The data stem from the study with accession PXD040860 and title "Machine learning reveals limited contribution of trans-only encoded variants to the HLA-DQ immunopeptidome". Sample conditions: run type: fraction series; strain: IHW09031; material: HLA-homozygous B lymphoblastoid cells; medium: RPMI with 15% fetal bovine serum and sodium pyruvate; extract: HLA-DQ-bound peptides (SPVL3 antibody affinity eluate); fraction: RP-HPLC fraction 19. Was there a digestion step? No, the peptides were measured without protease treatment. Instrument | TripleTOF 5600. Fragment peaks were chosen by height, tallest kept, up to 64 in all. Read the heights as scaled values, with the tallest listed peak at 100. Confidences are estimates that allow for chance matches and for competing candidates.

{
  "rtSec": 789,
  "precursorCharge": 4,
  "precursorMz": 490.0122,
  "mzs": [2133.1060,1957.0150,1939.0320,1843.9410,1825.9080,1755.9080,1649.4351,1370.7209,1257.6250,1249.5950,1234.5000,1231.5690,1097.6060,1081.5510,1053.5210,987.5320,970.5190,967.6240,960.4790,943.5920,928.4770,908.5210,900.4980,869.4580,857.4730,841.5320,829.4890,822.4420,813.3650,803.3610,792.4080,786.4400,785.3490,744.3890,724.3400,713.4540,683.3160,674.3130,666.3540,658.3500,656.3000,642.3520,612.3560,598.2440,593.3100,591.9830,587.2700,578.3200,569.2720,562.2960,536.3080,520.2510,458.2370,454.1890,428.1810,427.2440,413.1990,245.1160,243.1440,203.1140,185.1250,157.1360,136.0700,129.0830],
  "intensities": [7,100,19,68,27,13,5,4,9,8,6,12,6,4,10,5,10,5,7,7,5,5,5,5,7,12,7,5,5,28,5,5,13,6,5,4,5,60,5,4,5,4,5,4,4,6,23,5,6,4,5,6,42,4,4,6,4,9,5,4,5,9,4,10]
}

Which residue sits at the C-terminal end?
The residue is glutamate (E).

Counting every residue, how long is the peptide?
Residues: 17.

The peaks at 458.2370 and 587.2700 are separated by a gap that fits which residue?
The gap amounts to 129.0330; the matching residue is glutamate (E) at residue mass 129.0426.

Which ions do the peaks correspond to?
{"y2 +PE": 245.1160, "y4 +GR": 458.2370, "y5 +E": 587.2700, "y6 +S": 674.3130, "y7 +E": 803.3610, "y14^2": 822.4420, "y16 +AE": 1843.9410, "b2 +LA": 185.1250, "b7": 857.4730, "b8 +I": 970.5190, "b11^2 +ALE": 642.3520, "b12 +S": 1370.7209, "y5-H2O": 569.2720, "y6-H2O": 656.3000, "y7-H2O": 785.3490, "y15-NH3": 1755.9080, "y16-H2O": 1825.9080, "a2": 157.1360, "precursor": 1957.0150}

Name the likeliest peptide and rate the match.
LAEQMRKIALESEGRPE
Probability correct: 0.99

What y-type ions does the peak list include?
y2, y4, y5, y6, y7, y14 and y16.